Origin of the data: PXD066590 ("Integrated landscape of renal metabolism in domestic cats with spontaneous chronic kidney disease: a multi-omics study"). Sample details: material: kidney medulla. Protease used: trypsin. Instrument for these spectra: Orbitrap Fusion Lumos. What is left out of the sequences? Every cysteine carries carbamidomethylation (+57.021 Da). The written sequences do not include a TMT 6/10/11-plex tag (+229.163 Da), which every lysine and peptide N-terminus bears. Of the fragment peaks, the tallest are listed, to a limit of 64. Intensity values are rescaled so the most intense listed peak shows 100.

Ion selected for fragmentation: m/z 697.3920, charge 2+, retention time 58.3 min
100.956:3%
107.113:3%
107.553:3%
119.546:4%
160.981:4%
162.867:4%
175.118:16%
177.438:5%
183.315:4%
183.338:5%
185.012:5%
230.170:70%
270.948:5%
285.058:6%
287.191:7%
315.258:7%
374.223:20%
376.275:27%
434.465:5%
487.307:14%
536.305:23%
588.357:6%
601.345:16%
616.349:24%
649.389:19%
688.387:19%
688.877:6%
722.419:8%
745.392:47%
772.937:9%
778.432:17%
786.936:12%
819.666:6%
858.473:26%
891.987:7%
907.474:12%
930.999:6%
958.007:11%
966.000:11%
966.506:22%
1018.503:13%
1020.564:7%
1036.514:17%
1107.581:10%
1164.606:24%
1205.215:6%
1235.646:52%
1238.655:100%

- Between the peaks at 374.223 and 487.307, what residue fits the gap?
  The gap amounts to 113.084; the matching residue is leucine or isoleucine (L/I) at residue mass 113.084.

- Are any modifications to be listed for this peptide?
  None.

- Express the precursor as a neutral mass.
  Neutral mass = 2 × (m/z − 1.00728) = 1392.769 Da.

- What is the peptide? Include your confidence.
  GSLEELCK (prob. 99%)

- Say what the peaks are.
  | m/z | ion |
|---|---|
| 230.170 | whole tag |
| 287.191 | b1 |
| 374.223 | b2 |
| 376.275 | y1 |
| 487.307 | b3 |
| 536.305 | y2 |
| 588.357 | a4 |
| 616.349 | b4 |
| 649.389 | y3 |
| 688.387 | parent-H2O^2 |
| 688.877 | parent-NH3^2 |
| 745.392 | b5 |
| 778.432 | y4 |
| 858.473 | b6 |
| 907.474 | y5 |
| 1018.503 | b7 |
| 1020.564 | y6 |
| 1107.581 | y7 |

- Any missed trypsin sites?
  No site was missed.